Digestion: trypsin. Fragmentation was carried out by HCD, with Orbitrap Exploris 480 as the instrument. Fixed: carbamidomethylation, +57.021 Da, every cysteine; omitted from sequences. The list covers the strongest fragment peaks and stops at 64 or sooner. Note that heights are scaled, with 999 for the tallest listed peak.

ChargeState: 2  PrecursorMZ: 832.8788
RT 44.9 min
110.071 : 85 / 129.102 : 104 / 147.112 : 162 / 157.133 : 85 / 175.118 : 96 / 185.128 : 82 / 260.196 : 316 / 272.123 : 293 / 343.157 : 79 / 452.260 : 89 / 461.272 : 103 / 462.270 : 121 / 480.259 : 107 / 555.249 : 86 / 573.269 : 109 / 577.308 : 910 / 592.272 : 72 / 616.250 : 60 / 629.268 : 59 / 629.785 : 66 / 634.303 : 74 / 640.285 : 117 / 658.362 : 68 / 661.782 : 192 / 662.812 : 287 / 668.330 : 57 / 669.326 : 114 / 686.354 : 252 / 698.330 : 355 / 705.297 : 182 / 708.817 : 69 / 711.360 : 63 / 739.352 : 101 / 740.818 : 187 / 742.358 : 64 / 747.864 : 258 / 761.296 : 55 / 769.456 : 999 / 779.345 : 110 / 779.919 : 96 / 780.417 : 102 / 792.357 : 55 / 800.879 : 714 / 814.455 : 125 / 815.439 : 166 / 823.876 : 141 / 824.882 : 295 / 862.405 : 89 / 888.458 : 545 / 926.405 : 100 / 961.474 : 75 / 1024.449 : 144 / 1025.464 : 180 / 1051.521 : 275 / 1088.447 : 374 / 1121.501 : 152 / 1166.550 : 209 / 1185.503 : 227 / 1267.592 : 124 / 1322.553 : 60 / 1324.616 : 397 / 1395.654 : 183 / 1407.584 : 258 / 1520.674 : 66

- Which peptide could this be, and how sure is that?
  AIASHCVM(ox)SDPASFR
Est. probability: 99%
Also possible: nothing close

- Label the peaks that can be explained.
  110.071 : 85 Imm-H / 129.102 : 104 n/a / 147.112 : 162 n/a / 157.133 : 85 a2 / 175.118 : 96 y1 / 185.128 : 82 b2 / 260.196 : 316 n/a / 272.123 : 293 n/a / 343.157 : 79 n/a / 452.260 : 89 a5 / 461.272 : 103 n/a / 462.270 : 121 n/a / 480.259 : 107 b5 / 555.249 : 86 n/a / 573.269 : 109 n/a / 577.308 : 910 y5 / 592.272 : 72 n/a / 616.250 : 60 n/a / 629.268 : 59 n/a / 629.785 : 66 y11-CH4SO++ / 634.303 : 74 n/a / 640.285 : 117 b6 / 658.362 : 68 n/a / 661.782 : 192 y11++ / 662.812 : 287 n/a / 668.330 : 57 n/a / 669.326 : 114 n/a / 686.354 : 252 n/a / 698.330 : 355 n/a / 705.297 : 182 y12++ / 708.817 : 69 y13-CH4SO++ / 711.360 : 63 a7 / 739.352 : 101 b7 / 740.818 : 187 y13++ / 742.358 : 64 n/a / 747.864 : 258 n/a / 761.296 : 55 n/a / 769.456 : 999 n/a / 779.345 : 110 n/a / 779.919 : 96 n/a / 780.417 : 102 n/a / 792.357 : 55 n/a / 800.879 : 714 parent-CH4SO++ / 814.455 : 125 n/a / 815.439 : 166 n/a / 823.876 : 141 parent-H2O++ / 824.882 : 295 n/a / 862.405 : 89 y8-CH4SO / 888.458 : 545 n/a / 926.405 : 100 y8 / 961.474 : 75 y9-CH4SO / 1024.449 : 144 b10-CH4SO / 1025.464 : 180 y9 / 1051.521 : 275 n/a / 1088.447 : 374 b10 / 1121.501 : 152 y10-CH4SO / 1166.550 : 209 n/a / 1185.503 : 227 b11 / 1267.592 : 124 n/a / 1322.553 : 60 y11 / 1324.616 : 397 n/a / 1395.654 : 183 n/a / 1407.584 : 258 n/a / 1520.674 : 66 n/a

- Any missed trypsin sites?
  None were missed.

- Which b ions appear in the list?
  b2, b5, b6, b7, b10 and b11.